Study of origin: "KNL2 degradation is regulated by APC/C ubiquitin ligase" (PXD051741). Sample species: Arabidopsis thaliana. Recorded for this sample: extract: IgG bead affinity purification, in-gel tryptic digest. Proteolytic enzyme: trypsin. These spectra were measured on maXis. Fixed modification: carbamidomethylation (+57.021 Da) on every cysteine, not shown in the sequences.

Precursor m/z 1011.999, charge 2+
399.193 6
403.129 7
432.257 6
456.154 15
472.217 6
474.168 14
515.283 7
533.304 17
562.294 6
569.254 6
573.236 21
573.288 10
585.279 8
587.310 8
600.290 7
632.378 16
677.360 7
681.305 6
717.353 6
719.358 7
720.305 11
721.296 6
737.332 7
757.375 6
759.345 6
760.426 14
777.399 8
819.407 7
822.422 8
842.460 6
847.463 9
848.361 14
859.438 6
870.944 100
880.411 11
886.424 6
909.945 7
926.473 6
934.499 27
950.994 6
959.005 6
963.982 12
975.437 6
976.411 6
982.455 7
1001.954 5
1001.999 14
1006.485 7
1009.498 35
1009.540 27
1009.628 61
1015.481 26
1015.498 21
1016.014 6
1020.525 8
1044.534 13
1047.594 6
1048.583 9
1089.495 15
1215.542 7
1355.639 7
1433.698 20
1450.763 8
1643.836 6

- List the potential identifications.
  {"[Gln->pyro-Glu]-QGM[Oxidation]SAVFQQLSSGAVTSGLR": "confident, 99%"}

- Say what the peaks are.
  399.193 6 ?
403.129 7 b4+
432.257 6 y4+
456.154 15 b5-H2O+
472.217 6 ?
474.168 14 b5+
515.283 7 y11-H2O++
533.304 17 y5+
562.294 6 ?
569.254 6 ?
573.236 21 b6+
573.288 10 ?
585.279 8 ?
587.310 8 ?
600.290 7 ?
632.378 16 y6+
677.360 7 ?
681.305 6 ?
717.353 6 ?
719.358 7 ?
720.305 11 b7+
721.296 6 ?
737.332 7 ?
757.375 6 ?
759.345 6 ?
760.426 14 y8+
777.399 8 ?
819.407 7 ?
822.422 8 ?
842.460 6 ?
847.463 9 y9+
848.361 14 b8+
859.438 6 ?
870.944 100 ?
880.411 11 ?
886.424 6 ?
909.945 7 ?
926.473 6 ?
934.499 27 y10+
950.994 6 ?
959.005 6 ?
963.982 12 ?
975.437 6 ?
976.411 6 b9+
982.455 7 ?
1001.954 5 ?
1001.999 14 ?
1006.485 7 ?
1009.498 35 ?
1009.540 27 ?
1009.628 61 ?
1015.481 26 ?
1015.498 21 ?
1016.014 6 ?
1020.525 8 ?
1044.534 13 ?
1047.594 6 y11+
1048.583 9 ?
1089.495 15 b10+
1215.542 7 ?
1355.639 7 ?
1433.698 20 ?
1450.763 8 y14+
1643.836 6 ?

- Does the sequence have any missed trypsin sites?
  There are none.